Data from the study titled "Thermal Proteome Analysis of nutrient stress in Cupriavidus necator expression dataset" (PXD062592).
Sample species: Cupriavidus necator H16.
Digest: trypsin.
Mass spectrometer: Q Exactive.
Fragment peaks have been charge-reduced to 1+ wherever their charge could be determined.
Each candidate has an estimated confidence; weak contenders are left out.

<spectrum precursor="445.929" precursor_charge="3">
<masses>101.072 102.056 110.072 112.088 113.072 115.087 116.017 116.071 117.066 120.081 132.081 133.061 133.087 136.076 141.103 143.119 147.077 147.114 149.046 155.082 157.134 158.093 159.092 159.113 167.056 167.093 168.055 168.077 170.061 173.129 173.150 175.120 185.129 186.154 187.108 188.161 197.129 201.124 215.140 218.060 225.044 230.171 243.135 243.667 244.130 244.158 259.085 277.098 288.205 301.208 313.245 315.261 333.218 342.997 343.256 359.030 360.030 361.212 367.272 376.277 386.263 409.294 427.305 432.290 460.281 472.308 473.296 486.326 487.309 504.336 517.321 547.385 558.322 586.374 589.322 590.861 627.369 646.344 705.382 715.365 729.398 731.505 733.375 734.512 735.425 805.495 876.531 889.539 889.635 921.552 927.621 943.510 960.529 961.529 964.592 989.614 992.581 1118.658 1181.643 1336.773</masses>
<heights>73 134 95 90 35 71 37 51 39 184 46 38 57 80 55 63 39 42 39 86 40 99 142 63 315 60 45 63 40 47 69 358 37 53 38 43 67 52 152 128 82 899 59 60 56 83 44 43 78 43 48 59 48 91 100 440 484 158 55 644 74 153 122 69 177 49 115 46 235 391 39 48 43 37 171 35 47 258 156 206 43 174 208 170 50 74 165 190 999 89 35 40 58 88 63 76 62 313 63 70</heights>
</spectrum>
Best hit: [+229.1629]-MVEGSVQK[+229.1629] (prob. 0.99)
Formula: C52[13C]8H104N12[15N]2O17S | Monoisotopic mass: 1334.7634 Da | Matched intensity: 33% | Bond coverage: 7 of 7 | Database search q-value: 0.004 | Source protein: Elongation factor Ts (tsf, Q0KA17) | Protein positions: 221-228 | Measured neutral mass: 1334.765 Da
Matched peaks: [(376.277, "y1+"), (504.336, "y2+"), (361.212, "b1+"), (460.281, "b2+"), (589.322, "b3+"), (646.344, "b4+"), (733.375, "b5+"), (486.326, "y2-H2O+"), (487.309, "y2-NH3+"), (244.158, "y2-NH3++"), (586.374, "y3-NH3+"), (715.365, "b5-H2O+"), (333.218, "a1+"), (432.290, "a2+"), (705.382, "a5+"), (244.130, "int GSV"), (101.072, "imm. Q"), (102.056, "imm. E"), (230.171, "cleaved tag")]